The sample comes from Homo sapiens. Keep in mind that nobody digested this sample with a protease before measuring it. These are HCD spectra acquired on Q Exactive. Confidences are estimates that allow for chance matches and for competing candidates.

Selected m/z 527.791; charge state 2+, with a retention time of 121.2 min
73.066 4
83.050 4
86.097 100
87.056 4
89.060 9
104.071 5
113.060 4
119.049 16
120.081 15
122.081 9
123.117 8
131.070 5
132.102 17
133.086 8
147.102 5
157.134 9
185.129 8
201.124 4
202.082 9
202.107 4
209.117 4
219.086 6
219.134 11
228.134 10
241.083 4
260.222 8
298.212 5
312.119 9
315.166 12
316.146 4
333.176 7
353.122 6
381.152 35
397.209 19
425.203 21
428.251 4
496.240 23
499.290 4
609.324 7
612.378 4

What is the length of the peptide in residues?
It contains 10 residues.

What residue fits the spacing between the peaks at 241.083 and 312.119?
Observed difference: 71.036. Matching residue: alanine (A). Residue mass: 71.037.

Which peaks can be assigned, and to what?
86.097 is L/I immonium; 87.056 is N immonium; 132.102 is y1; 157.134 is int AI-28; 185.129 is int AI; 201.124 is y2-18; 202.082 is int NS; 219.134 is y2; 228.134 is int IN; 241.083 is b2; 298.212 is int IAL; 312.119 is b3; 315.166 is y3-18; 333.176 is y3; 397.209 is a4; 425.203 is b4; 428.251 is y4-18; 496.240 is b5; 609.324 is b6; 612.378 is y6-18

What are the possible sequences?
{"(pyro)-QEAIALINSL": "very high, 99%"}